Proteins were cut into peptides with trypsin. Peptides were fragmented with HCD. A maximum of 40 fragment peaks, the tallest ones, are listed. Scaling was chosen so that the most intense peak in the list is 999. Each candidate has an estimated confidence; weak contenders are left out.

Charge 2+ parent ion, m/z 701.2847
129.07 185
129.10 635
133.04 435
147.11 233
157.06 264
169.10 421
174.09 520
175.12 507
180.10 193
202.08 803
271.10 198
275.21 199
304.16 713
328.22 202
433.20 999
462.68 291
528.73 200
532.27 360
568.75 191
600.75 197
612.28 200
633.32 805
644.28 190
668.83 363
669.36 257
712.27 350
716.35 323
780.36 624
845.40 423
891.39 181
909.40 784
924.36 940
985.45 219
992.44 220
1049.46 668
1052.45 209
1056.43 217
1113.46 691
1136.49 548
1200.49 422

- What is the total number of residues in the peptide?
  12 amino acid residues.

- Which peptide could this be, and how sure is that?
  NSSGM(ox)EM(ox)TVEER - very high, 99%

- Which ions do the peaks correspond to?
  y1 (175.12); y2 (304.16); y3 (433.20); y4 (532.27); y5 (633.32); y6 (780.36); y7 (909.40); y8 (1056.43); y8++ (528.73); y9 (1113.46); y10 (1200.49); y10++ (600.75); b2 (202.08); y6-CH4SO (716.35); y7-CH4SO (845.40); y7-H2O (891.39); y8-CH4SO (992.44); y9-CH4SO (1049.46); y10-CH4SO (1136.49); y10-CH4SO++ (568.75); b3-H2O (271.10); a2 (174.09)